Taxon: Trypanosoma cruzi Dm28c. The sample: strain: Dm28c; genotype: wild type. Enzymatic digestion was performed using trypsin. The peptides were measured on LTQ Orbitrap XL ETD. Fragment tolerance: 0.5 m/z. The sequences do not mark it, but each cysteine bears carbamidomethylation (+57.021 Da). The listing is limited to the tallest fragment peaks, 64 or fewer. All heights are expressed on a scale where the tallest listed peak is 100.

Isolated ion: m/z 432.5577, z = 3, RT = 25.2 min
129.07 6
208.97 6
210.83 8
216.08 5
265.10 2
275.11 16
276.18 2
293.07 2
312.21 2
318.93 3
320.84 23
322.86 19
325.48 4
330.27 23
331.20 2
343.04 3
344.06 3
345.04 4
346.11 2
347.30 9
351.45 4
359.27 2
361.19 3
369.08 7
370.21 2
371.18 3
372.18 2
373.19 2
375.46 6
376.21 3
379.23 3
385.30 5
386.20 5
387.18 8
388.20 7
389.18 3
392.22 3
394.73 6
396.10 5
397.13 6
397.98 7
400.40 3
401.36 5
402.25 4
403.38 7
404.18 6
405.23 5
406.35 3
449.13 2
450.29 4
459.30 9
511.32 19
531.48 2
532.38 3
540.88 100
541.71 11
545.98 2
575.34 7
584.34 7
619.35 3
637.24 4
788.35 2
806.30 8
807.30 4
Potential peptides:
* SKYEELRDAGK (secure)
Modified residues: none | Calculated monoisotopic mass: 1294.6517 Da | Error: -0.4 ppm | Matched intensity: 40% | Bonds covered: 5 of 10
Fragment matches:
216.08: b(2)
275.11: y(3)
330.27: y(6)++
379.23: b(3)
459.30: y(8)++
511.32: b(8)++
540.88: y(9)++
637.24: b(5)
788.35: y(7)